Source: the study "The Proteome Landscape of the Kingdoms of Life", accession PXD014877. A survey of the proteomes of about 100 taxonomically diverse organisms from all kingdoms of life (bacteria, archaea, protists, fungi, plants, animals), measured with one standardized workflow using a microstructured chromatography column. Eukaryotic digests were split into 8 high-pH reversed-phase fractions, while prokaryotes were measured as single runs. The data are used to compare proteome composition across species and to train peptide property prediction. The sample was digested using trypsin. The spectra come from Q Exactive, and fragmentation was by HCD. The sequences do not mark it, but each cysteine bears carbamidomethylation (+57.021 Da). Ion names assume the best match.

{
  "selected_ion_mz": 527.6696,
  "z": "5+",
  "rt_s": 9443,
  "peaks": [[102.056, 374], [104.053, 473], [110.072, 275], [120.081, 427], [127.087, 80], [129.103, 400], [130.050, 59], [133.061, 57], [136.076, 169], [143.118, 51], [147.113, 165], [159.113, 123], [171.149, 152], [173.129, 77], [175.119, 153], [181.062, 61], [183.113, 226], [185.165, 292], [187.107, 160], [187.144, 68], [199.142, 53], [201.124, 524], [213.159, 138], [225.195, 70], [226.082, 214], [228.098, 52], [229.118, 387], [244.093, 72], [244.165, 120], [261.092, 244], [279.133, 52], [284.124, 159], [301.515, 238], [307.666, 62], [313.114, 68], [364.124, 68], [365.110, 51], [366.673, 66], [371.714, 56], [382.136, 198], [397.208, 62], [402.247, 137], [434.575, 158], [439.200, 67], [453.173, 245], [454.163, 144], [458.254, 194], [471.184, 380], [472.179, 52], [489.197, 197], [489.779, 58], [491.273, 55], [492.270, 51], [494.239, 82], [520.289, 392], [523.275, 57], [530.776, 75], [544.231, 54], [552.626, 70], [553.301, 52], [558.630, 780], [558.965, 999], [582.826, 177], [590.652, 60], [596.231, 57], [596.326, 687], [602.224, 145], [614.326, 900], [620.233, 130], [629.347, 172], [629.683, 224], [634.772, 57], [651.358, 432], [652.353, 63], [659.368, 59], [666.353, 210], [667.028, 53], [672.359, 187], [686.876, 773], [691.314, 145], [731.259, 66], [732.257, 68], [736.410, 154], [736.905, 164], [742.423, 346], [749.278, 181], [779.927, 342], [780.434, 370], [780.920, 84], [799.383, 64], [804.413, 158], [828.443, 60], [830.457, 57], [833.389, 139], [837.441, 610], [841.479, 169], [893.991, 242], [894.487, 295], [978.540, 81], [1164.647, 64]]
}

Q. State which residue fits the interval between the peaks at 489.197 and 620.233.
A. gap=131.036; residue=methionine (M); residue mass=131.040

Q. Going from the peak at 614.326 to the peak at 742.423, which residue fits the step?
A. They sit 128.097 apart, and that matches lysine (K) (residue mass 128.095).

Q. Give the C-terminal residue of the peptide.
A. It is arginine (R).

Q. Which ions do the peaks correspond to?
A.
175.12 y1 +R
402.25 y3 +NL
614.33 y5 +PD
307.67 y5 2+
742.42 y6 +K
371.71 y6 2+
841.48 y7 +V
978.54 y8 +H
489.78 y8 2+
1164.65 y10 +SV
582.83 y10 2+
651.36 y11 2+ +H
434.58 y11 3+
686.88 y12 2+ +A
458.25 y12 3+
736.41 y13 2+ +V
491.27 y13 3+
779.93 y14 2+ +S
520.29 y14 3+
837.44 y15 2+ +D
558.63 y15 3+
893.99 y16 2+ +L
596.33 y16 3+
629.35 y17 3+ +V
672.36 y18 3+ +E
244.09 b2 +EN
489.20 b5 +SSA
620.23 b6 +M
749.28 b7 +E
828.44 y15-H2O 2+
226.08 b2-H2O
313.11 b3-H2O
471.18 b5-H2O
602.22 b6-H2O
731.26 b7-H2O
732.26 b7-NH3
102.06 a1
159.11 int. SV-CO
185.17 int. VL-CO
187.11 int. SV
201.12 int. EV-CO
213.16 int. VL
229.12 int. EV
261.09 int. ME
104.05 imm(M)
110.07 imm(H)
558.97 y15 3+ iso1
629.68 y17 3+ iso1
736.91 y13 2+ iso1
780.43 y14 2+ iso1
894.49 y16 2+ iso1

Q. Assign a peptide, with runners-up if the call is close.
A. ENSSAMEVLDSVAHSVHVKPDNLR (confidence 0.90)

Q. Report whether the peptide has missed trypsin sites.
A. None were missed.

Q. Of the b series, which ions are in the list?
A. b2, b5, b6 and b7.